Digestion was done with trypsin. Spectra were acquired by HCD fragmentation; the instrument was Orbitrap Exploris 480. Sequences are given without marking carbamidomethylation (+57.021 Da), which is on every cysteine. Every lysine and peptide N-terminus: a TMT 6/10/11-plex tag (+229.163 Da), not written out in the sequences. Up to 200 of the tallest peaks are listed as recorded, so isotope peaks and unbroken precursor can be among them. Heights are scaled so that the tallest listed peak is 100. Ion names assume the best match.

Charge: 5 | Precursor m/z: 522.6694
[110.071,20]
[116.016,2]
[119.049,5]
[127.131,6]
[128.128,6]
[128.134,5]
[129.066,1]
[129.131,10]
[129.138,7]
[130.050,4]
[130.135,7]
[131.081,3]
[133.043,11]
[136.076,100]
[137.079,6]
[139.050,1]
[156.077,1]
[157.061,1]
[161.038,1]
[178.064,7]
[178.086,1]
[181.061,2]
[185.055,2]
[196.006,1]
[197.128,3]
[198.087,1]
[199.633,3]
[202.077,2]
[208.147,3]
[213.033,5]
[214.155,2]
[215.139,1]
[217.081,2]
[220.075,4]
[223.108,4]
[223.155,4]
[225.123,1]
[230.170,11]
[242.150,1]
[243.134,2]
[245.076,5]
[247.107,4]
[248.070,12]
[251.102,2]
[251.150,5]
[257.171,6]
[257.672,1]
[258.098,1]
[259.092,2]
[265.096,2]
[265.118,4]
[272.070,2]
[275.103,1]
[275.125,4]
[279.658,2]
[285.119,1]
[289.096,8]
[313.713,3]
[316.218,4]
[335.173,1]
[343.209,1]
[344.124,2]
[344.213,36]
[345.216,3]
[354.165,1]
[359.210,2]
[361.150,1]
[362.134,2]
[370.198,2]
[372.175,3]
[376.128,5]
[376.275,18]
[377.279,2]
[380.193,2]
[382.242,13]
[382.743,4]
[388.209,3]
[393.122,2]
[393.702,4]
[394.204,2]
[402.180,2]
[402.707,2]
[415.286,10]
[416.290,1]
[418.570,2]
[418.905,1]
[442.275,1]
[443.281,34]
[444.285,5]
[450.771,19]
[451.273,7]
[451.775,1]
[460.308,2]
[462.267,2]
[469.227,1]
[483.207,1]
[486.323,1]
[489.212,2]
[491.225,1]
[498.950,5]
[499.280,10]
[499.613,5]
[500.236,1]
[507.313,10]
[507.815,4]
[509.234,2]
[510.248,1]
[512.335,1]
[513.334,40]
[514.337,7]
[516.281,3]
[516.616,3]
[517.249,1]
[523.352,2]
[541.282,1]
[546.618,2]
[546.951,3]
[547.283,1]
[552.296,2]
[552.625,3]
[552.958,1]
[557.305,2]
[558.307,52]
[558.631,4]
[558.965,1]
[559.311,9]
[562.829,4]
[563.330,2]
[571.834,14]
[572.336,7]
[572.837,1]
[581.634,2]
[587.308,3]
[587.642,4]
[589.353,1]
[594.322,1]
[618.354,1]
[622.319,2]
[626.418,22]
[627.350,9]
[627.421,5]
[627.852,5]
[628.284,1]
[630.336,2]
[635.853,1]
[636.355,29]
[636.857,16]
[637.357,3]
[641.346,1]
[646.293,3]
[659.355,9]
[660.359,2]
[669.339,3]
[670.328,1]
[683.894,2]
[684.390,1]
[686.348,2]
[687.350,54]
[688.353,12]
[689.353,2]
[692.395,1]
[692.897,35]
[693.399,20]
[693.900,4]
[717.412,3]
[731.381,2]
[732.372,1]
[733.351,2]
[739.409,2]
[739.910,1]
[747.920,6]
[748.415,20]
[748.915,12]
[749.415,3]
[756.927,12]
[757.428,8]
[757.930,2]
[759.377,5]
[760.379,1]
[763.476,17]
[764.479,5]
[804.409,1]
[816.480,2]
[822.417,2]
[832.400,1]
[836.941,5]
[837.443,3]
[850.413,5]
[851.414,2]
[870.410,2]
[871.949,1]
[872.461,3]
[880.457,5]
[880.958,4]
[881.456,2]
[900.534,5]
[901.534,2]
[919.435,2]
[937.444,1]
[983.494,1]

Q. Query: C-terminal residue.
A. Lysine (K).

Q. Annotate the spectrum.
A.
H immonium 110.071
tag reporter 127.131
tag reporter 128.128
tag reporter 128.134
tag reporter 129.131
tag reporter 129.138
tag reporter 130.135
C(cam) immonium 133.043
Y immonium 136.076
Y immonium M+1 137.079
internal QL-28 214.155
internal LE-28 215.139
internal DE-28 217.081
internal SC-28 220.075
internal YS-28 223.108
internal IH-28 223.155
internal LE-18 225.123
whole tag 230.170
internal QL 242.150
internal LE 243.134
internal DE 245.076
internal SC 248.070
internal YS 251.102
internal IH 251.150
y2^2+ 257.171
y2^2+ M+1 257.672
internal EE 259.092
internal HH 275.125
internal CQ 289.096
y3^2+ 313.713
a1 316.218
b1 344.213
b1 M+1 345.216
internal LEE-18 354.165
internal LEE 372.175
internal SCQ 376.128
y1 376.275
y1 M+1 377.279
internal EIH 380.193
y4^2+ 382.242
y4^2+ M+1 382.743
internal IHH 388.209
internal CQL 402.180
a2 415.286
a2 M+1 416.290
b2 443.281
b2 M+1 444.285
y5^2+ 450.771
y5^2+ M+1 451.273
y5^2+ M+2 451.775
y9^3+ 462.267
internal SCQL 489.212
internal QLEE 500.236
y6^2+ 507.313
y6^2+ M+1 507.815
internal EEIH 509.234
y2 513.334
y2 M+1 514.337
internal EIHH 517.249
b3-17 541.282
b3 558.307
b3 M+1 559.311
y7-18^2+ 562.829
y7-18^2+ M+1 563.330
y7^2+ 571.834
y7^2+ M+1 572.336
y7^2+ M+2 572.837
y12^3+ 587.308
y12^3+ M+1 587.642
y3 626.418
y8-18^2+ 627.350
y3 M+1 627.421
y8-18^2+ M+1 627.852
y8^2+ 636.355
y8^2+ M+1 636.857
y8^2+ M+2 637.357
a4 659.355
a4 M+1 660.359
b4-18 669.339
b4-17 670.328
y9-18^2+ 683.894
y9-18^2+ M+1 684.390
b4 687.350
b4 M+1 688.353
b4 M+2 689.353
y9^2+ 692.897
y9^2+ M+1 693.399
y9^2+ M+2 693.900
y10-18^2+ 747.920
y10-17^2+ 748.415
y10-17^2+ M+1 748.915
y10-17^2+ M+2 749.415
y10^2+ 756.927
y10^2+ M+1 757.428
y10^2+ M+2 757.930
y4 763.476
y4 M+1 764.479
a5 822.417
b5-18 832.400
y11^2+ 836.941
y11^2+ M+1 837.443
b5 850.413
b5 M+1 851.414
y12-17^2+ 871.949
y12^2+ 880.457
y12^2+ M+1 880.958
y12^2+ M+2 881.456
y5 900.534
y5 M+1 901.534
b6-18 919.435
b6 937.444

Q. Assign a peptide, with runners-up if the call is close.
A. NVDEYSCQLEEIHHIHK 99%

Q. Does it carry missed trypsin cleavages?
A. None present.

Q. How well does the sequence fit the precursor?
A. Since the calculated m/z is 522.6695, the error works out to -0.1 ppm.